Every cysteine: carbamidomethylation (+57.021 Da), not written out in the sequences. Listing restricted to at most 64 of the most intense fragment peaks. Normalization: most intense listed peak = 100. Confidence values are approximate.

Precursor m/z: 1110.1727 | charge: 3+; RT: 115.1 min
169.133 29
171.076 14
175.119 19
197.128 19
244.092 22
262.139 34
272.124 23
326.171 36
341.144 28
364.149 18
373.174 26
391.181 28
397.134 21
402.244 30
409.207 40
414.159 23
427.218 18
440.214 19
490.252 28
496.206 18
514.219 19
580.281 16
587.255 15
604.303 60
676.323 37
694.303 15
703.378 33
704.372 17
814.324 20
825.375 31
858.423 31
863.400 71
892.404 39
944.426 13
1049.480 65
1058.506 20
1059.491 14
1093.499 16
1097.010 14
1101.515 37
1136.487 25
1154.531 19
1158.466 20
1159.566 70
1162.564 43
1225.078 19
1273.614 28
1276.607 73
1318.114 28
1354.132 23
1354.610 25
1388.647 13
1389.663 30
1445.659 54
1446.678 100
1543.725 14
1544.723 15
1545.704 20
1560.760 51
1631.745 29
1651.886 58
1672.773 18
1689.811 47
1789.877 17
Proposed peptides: {"TSTFDAAGEGGAAPVETISVGDNPGLSEWVEDK with a sodium ion in place of a proton (+21.982 Da) (unlocalised)": "about even"}
Fragment annotation: y2 262.139 | y3 391.181 | y4 490.252 | y5 676.323 | y7 892.404 | y10 1159.566 | y10++ 580.281 | y11 1273.614 | y12 1388.647 | y13 1445.659 | y14 1544.723 | y15 1631.745 | y20++ 1097.010 | y24++ 1225.078 | y26++ 1318.114 | y29++ 1446.678 | b7 694.303 | b13 1136.487 | y3-H2O 373.174 | b2-H2O 171.076 | b3-H2O 272.124 | internal-GEG 244.092 | internal-TFD 364.149

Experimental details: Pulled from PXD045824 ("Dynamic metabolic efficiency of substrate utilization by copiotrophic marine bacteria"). The study covers Alteromonas macleodii and Ruegeria pomeroyi DSS-3. The sample: strain: DSS-3; material: cells; medium: acetate. Peptides were generated by digestion with trypsin. Instrument for these spectra: Orbitrap Fusion.